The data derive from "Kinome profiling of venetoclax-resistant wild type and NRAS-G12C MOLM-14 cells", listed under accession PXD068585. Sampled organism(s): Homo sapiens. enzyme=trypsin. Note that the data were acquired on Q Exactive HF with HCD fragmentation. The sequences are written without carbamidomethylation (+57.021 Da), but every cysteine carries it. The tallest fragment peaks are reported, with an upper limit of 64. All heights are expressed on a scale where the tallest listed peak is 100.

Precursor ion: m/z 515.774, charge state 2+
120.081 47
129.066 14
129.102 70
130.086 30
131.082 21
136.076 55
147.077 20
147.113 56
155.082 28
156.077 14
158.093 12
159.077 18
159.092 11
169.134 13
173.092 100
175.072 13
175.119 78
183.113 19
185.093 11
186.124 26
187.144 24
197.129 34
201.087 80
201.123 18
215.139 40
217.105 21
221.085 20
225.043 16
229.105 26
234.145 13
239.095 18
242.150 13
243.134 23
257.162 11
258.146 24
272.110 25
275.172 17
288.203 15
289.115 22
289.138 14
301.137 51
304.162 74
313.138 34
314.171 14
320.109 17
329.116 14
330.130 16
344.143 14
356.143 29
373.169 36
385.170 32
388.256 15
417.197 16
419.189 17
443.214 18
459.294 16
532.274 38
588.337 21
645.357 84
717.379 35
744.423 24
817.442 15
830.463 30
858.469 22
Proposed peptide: AELEEALQK
Confidence: secure
Formula: C44H75N11O17
Monoisotopic mass: 1029.5342 Da
Share of listed intensity explained: 31%
Precursor neutral mass: 1029.533 Da
Termini: one end was not made by the enzyme
Order not shown by the fragments: A1-E2
Annotation:
- y1, 147.11
- y2, 275.17
- y3, 388.26
- y4, 459.29
- y5, 588.34
- y6, 717.38
- y7, 830.46
- b2, 201.09
- b3, 314.17
- b4, 443.21
- y1-18, 129.10
- y1-17, 130.09
- y2-18, 257.16
- y2-17, 258.15
- a2, 173.09
- int EEA, 330.13